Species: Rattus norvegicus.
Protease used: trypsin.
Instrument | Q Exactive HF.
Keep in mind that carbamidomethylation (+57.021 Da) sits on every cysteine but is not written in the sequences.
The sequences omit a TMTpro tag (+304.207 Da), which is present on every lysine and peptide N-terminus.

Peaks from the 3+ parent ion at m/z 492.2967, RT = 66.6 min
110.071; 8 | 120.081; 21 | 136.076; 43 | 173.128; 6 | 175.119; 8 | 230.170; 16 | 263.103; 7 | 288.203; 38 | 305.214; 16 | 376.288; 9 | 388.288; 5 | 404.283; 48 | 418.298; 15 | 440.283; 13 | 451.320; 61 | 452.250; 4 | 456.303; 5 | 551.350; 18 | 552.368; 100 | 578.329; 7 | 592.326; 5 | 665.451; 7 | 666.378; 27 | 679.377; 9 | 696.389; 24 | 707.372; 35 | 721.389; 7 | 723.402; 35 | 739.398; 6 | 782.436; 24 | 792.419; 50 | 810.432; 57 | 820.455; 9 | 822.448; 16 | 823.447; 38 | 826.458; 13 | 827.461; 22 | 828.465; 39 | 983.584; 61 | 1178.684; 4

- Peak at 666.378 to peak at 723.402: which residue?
  It works out to 57.024, which fits glycine (G) (residue mass 57.021).

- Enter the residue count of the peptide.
  Length: 8 residues.

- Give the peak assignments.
  451.32 → y1
552.37 → y2
665.45 → y3
404.28 → b1
551.35 → b2
666.38 → b3
723.40 → b4
810.43 → b5
792.42 → b5-18
376.29 → a1
782.44 → a5
263.10 → int(FD)
120.08 → Imm-F
305.21 → cleaved tag

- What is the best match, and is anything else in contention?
    VFDGSITK, 0.99

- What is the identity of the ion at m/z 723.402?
  m/z 723.402 corresponds to b4, i.e. the first 4 residues (VFDG), charge 1+.